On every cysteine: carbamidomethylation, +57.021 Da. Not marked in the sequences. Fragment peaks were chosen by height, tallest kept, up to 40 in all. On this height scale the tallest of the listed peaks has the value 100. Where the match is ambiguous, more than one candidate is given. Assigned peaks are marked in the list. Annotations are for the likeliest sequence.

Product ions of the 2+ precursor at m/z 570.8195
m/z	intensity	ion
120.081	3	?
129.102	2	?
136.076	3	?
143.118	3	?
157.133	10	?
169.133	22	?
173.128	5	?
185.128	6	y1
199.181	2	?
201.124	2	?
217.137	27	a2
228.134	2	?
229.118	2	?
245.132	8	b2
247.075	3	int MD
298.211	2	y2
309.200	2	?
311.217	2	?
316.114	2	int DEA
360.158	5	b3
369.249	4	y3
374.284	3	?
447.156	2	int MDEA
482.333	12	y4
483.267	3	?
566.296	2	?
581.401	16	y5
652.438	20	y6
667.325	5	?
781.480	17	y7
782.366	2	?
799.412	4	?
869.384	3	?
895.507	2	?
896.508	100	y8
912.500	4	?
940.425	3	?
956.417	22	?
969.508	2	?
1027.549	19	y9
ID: LMDEAVLALR[Label:13C(6)15N(4)] (confidence 99%)
Modifications: a heavy SILAC label on R10
Molecular formula: C43[13C]6H87N9[15N]4O15S
Theoretical neutral mass: 1139.6248 Da
Mass error: -0.3 ppm
Share of listed intensity explained: 67%
Backbone bonds with an ion: 9 of 9
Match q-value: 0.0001
Protein match: Stalled ribosome sensor GCN1 (GCN1, Q92616)
Location: 314-323
Protein's organism: Homo sapiens
Measured neutral mass: 1139.624 Da

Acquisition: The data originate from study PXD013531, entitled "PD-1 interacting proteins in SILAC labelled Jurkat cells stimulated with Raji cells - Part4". Sample organism: Homo sapiens. The sample: strain: Jurkat T cells with heavy-labelled Raji B cells; material: PD-1-OST affinity-purified complexes from cell lysate; extract: Strep-Tactin affinity purification. Peptides were produced with trypsin as the protease. Recorded on Orbitrap Fusion Lumos. Multiply charged fragments may be listed at their singly charged m/z, since the data were charge-deconvoluted.